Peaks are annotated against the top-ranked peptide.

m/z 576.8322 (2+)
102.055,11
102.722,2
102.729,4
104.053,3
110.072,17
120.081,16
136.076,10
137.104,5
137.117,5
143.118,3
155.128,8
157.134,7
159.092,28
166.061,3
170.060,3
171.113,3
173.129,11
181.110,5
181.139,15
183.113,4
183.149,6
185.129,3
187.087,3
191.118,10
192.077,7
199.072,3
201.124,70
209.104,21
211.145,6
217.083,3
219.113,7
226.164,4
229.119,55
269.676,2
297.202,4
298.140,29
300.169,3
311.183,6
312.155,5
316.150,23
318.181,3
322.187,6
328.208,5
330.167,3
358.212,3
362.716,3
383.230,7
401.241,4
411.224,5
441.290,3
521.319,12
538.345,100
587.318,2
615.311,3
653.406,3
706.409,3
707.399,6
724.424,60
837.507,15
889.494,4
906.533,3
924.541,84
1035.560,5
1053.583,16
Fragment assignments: 181.139 [y(1)], 328.208 [y(2)], 441.290 [y(3)], 538.345 [y(4)], 269.676 [y(4)²⁺], 724.424 [y(5)], 362.716 [y(5)²⁺], 837.507 [y(6)], 924.541 [y(7)], 1053.583 [y(8)], 229.119 [b(2)], 316.150 [b(3)], 615.311 [b(5)], 311.183 [y(2)-NH3], 521.319 [y(4)-NH3], 707.399 [y(5)-NH3], 906.533 [y(7)-H2O], 298.140 [b(3)-H2O], 411.224 [b(4)-H2O], 201.124 [a(2)], 587.318 [a(5)], 183.149 [internal PI-CO], 199.072 [internal ES-H2O], 211.145 [internal PI], 217.083 [internal ES], 300.169 [internal LW], 312.155 [internal ESL-H2O], 330.167 [internal ESL], 358.212 [internal PIF], 102.055 [E immonium], 120.081 [F immonium], 159.092 [W immonium]
Candidates, best first:
- VESLWPIFR[+6.0201] (0.99)
Mods: a heavy SILAC label on R9
Precursor mass error: +5.5 ppm
Share of listed intensity explained: 76%
Cleavages seen: 8 of 8
Source protein: Protein BUD31 homolog (BUD31, P41223)
Location: 43-51
Organism: Homo sapiens
Residues the ladder does not order: none

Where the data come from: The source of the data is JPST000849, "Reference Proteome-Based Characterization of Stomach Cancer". The sample originates from Homo sapiens. Digestion enzyme: trypsin. The fragmentation method was HCD, and the measurements were made on Q Exactive.